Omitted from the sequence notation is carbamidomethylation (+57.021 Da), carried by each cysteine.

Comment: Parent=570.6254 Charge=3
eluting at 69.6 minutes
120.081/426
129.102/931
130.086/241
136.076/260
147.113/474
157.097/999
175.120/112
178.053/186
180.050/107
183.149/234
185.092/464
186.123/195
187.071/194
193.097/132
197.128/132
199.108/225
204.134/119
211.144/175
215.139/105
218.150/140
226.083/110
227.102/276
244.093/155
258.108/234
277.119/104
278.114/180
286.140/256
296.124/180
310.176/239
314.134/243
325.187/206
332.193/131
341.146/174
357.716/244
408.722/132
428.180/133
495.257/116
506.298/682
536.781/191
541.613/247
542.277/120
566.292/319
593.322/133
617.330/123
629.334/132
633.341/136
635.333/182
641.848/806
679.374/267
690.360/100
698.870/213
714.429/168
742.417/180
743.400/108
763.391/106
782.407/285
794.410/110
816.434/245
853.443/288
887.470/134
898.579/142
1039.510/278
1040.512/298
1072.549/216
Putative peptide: SPENPLNAAHLAYNAK 99%
Molecular formula: C75H116N22O24; Error: +0.6 ppm; Explained intensity: 63%; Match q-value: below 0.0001; Source protein: Coiled-coil domain-containing protein (NEMVEDRAFT_v1g201358, A7RS85)
Fragment matches:
120.081/426 = n/a
129.102/931 = y1-H2O
130.086/241 = y1-NH3
136.076/260 = immonium Y
147.113/474 = y1
157.097/999 = a2
175.120/112 = n/a
178.053/186 = n/a
180.050/107 = n/a
183.149/234 = internal PL-CO
185.092/464 = b2
186.123/195 = n/a
187.071/194 = n/a
193.097/132 = n/a
197.128/132 = n/a
199.108/225 = internal PE-CO
204.134/119 = n/a
211.144/175 = internal PL
215.139/105 = n/a
218.150/140 = y2
226.083/110 = internal EN-H2O
227.102/276 = internal PE
244.093/155 = internal EN
258.108/234 = n/a
277.119/104 = n/a
278.114/180 = internal YN
286.140/256 = a3
296.124/180 = b3-H2O
310.176/239 = n/a
314.134/243 = b3
325.187/206 = internal NPL
332.193/131 = y3
341.146/174 = internal PEN
357.716/244 = n/a
408.722/132 = y7++
428.180/133 = b4
495.257/116 = y4
506.298/682 = n/a
536.781/191 = y10++
541.613/247 = y15+++
542.277/120 = n/a
566.292/319 = y5
593.322/133 = y11++
617.330/123 = n/a
629.334/132 = n/a
633.341/136 = y12-NH3++
635.333/182 = n/a
641.848/806 = y12++
679.374/267 = y6
690.360/100 = y13-NH3++
698.870/213 = y13++
714.429/168 = n/a
742.417/180 = n/a
743.400/108 = n/a
763.391/106 = y14++
782.407/285 = n/a
794.410/110 = n/a
816.434/245 = y7
853.443/288 = n/a
887.470/134 = y8
898.579/142 = n/a
1039.510/278 = n/a
1040.512/298 = n/a
1072.549/216 = y10

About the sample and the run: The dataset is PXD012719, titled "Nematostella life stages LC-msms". This sample is of Nematostella vectensis origin. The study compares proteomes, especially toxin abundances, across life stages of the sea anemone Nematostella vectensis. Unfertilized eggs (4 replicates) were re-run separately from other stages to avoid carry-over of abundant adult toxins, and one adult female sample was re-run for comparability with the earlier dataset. Proteins were subjected to digestion with trypsin. Tandem mass spectra were obtained on Q Exactive by means of HCD fragmentation.